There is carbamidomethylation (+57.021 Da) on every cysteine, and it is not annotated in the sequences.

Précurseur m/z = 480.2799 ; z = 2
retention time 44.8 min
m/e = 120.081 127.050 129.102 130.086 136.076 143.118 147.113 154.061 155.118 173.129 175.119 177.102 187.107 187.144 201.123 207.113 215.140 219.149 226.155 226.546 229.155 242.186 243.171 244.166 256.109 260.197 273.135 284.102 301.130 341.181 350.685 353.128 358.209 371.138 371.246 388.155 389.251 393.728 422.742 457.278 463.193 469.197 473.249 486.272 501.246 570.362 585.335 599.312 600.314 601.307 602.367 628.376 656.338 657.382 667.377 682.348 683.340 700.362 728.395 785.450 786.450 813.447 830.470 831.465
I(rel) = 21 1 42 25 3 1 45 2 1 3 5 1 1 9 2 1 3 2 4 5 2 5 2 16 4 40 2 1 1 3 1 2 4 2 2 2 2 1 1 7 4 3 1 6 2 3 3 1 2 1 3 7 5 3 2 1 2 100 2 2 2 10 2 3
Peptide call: TIRDVDLK
ID confidence: almost certain
Next best: none in contention
Modifications: none
Calculated mass: 958.5447 Da
Precursor mass error: +0.5 ppm
Cleavages seen: 5 of 7
Source protein: Phosphoglycerate kinase (pgk, H9UA74)
Observed mass: 958.545 Da
Order taken from the database: T1-I2, R3-D4
Annotation: 700.362 b6+; 147.113 y1+; 129.102 y1-H2O+; 260.197 y2+; 130.086 y1-NH3+; 813.447 b7+; 187.144 a2+; 486.272 b4+; 242.186 y2-H2O+; 585.335 b5+; 215.140 b2+; 728.395 y6-NH3+; 243.171 y2-NH3+; 683.340 b6-NH3+; 785.450 a7+; 682.348 b6-H2O+; 350.685 b6++

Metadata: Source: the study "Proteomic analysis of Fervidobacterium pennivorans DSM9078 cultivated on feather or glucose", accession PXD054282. Biological source: Fervidobacterium pennivorans DSM 9078. Protein cleavage by trypsin. Spectra were acquired on Orbitrap Exploris 480.